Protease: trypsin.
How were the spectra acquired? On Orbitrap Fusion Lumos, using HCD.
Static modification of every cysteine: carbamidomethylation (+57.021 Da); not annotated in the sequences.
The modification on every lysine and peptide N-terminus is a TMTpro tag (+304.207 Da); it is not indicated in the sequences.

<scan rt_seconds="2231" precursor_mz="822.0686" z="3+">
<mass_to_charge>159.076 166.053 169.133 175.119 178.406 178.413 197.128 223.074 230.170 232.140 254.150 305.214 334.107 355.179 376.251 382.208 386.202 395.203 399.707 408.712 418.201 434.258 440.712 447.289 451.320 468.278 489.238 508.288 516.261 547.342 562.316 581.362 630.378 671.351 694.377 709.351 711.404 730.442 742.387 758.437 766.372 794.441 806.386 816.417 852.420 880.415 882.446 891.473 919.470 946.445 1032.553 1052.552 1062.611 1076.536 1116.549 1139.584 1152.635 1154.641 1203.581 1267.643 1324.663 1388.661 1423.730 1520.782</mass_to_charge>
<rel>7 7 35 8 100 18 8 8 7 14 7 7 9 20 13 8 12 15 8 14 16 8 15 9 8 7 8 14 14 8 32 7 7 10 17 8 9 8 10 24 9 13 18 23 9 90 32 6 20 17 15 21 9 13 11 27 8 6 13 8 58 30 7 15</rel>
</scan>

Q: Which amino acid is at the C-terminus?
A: Residue: arginine (R).

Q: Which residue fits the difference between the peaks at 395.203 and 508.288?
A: Spacing 113.085 -> leucine or isoleucine (L/I), residue mass 113.084.

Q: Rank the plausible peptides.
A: AADM(ox)GNPVGQSGLGM(ox)AYLYGR
Probability correct: 99%

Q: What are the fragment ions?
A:
mz,ion
175.12,y1
232.14,y2
254.15,internal PVG
305.21,cleaved tag
334.11,internal ADM(ox)
376.25,b1
382.21,internal PVGQ
386.20,internal QSGL
395.20,y3
447.29,b2
508.29,y4
562.32,b3
671.35,y5
709.35,b4
742.39,y6
766.37,b5
816.42,b6-CH4SO
852.42,a6
880.42,b6
882.45,y8-CH4SO
946.45,y8
1052.55,y10-CH4SO
1076.54,b8
1116.55,y10
1139.58,y11-CH4SO
1203.58,y11
1267.64,y12-CH4SO
1324.66,y13-CH4SO
1388.66,y13
1423.73,y14-CH4SO
1520.78,y15-CH4SO

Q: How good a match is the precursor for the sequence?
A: Expected m/z 822.0689; deviation -0.3 ppm.

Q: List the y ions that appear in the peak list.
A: y1, y2, y3, y4, y5, y6, y8, y10, y11 and y13.